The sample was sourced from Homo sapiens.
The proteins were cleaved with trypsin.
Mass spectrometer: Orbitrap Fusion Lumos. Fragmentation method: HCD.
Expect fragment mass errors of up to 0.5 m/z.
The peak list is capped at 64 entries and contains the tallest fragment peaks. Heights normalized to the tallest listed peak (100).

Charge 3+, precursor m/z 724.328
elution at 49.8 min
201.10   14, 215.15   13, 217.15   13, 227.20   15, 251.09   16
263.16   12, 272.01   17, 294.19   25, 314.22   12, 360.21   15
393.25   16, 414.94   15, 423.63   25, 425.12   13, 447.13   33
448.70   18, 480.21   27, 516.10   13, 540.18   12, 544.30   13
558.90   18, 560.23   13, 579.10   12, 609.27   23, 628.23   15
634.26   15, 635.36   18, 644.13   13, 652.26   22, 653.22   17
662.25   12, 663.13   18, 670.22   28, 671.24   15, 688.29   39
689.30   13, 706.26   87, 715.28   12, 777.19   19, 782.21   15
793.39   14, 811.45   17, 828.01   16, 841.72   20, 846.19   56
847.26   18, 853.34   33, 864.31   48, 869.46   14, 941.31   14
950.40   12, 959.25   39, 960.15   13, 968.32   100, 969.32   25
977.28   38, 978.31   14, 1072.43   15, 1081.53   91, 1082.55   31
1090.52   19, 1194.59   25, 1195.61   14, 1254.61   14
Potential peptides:
#1 P(+15.99)SMDSEGGSLLLDEDSEVFK - toss-up
#2 PSM(+15.99)DSEGGSLLLDEDSEVFK - toss-up
Observed mass: 2169.962 Da
What each peak is, assuming the first: b2+ (201.10), y2+ (294.19), y3+ (393.25), b4+ (447.13), b10-H2O++ (480.21), b5-H2O+ (516.10), y5+ (609.27), b6+ (663.13), b14-H2O++ (715.28), b8+ (777.19), b9-H2O+ (846.19), b9-H2O+ 13C (847.26), y7+ (853.34), b9+ (864.31), y8-H2O+ (950.40), y8+ (968.32), y8+ 13C (969.32), b10+ (977.28), b10+ 13C (978.31), b11-H2O+ (1072.43), y9+ (1081.53), y9+ 13C (1082.55), b11+ (1090.52), y10+ (1194.59), y10+ 13C (1195.61)